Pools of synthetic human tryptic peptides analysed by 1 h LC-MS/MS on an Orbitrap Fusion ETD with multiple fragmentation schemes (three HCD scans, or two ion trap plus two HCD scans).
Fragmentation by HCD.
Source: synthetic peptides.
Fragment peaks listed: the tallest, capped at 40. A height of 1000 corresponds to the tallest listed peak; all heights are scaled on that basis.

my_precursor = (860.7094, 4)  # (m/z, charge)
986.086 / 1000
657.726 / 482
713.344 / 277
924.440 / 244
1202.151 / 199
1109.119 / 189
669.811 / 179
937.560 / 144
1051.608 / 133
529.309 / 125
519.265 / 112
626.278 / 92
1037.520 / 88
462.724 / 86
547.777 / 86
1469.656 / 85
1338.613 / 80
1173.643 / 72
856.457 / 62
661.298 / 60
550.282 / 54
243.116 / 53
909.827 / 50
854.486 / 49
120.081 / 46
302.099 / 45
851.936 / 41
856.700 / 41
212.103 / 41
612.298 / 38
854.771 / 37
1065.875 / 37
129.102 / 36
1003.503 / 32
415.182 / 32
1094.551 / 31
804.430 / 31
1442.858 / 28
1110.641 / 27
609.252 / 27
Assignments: y4 529.31 | y16^2 937.56 | y17^2 +P 986.09 | y17^3 657.73 | y18^2 +M 1051.61 | y19^2 +D 1109.12 | y20^2 +E 1173.64 | y21^2 +G 1202.15 | y24^3 +PNL 909.83 | b5 550.28 | b6 +Y 713.34 | b8 +PN 924.44 | b8^2 462.72 | b9 +L 1037.52 | b9^2 519.27 | b10 +G 1094.55 | b10^2 547.78 | b11^2 +E 612.30 | b12 +D 1338.61 | b12^2 669.81 | b13 +M 1469.66 | y1-H2O 129.10 | b12-NH3^2 661.30 | p-NH3^4 856.46 | PN internal 212.10 | GED internal 302.10 | LGED internal 415.18 | PNLGED internal 626.28
Best match: HPLAMYPNLGEDMPPDLLLQVLKPLDPERK (confidence 90%)
Mods: none
Molecular formula: C156H251N39O44S2
Monoisotopic mass: 3438.8044 Da
Precursor mass error: +1.2 ppm
Matched intensity: 90%
Cleavages seen: 10 of 29
Stretches of unproven order: H1-M5, P7-N8, P15-D26, P27-K30